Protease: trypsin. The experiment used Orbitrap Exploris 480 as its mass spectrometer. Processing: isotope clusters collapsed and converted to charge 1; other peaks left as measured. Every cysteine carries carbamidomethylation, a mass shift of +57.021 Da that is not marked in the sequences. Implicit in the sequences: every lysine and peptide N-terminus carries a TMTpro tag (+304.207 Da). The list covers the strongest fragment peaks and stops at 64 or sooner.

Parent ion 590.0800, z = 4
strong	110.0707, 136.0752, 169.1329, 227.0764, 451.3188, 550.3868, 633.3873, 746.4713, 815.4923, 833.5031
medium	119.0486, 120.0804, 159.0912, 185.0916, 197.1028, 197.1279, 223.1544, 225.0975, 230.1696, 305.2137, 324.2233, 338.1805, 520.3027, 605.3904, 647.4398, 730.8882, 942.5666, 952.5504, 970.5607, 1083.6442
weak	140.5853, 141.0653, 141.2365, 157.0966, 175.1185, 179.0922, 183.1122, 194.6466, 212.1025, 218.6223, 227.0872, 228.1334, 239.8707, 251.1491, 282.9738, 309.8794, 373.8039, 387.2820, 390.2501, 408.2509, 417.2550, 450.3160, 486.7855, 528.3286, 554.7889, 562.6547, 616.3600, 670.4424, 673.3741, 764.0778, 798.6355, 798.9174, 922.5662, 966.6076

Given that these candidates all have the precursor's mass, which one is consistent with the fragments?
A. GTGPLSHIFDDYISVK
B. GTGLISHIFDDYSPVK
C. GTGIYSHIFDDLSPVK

GTGLISHIFDDYSPVK, candidate B. Looking at matched b and y ions, we get 3 for A, 12 for B and 6 for C.

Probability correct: 99%
Ions assigned: 110.0707: H immonium, 451.3188: y1, 833.5031: b6, 136.0752: Y immonium, 550.3868: y2, 633.3873: b4, 169.1329: int PV-CO, 746.4713: b5, 815.4923: b6-H2O, 952.5504: b7-H2O, 120.0804: F immonium, 647.4398: y3, 970.5607: b7, 1083.6442: b8, 520.3027: b3, 942.5666: a7, 324.2233: y3++, 730.8882: b11++, 197.1279: int PV, 305.2137: cleaved tag, 225.0975: int SH, 197.1028: int SH-CO, 185.0916: int SP, 338.1805: int ISH, 605.3904: a4, 223.1544: int HI-CO, 673.3741: b10++, 157.0966: int SP-CO, 251.1491: int HI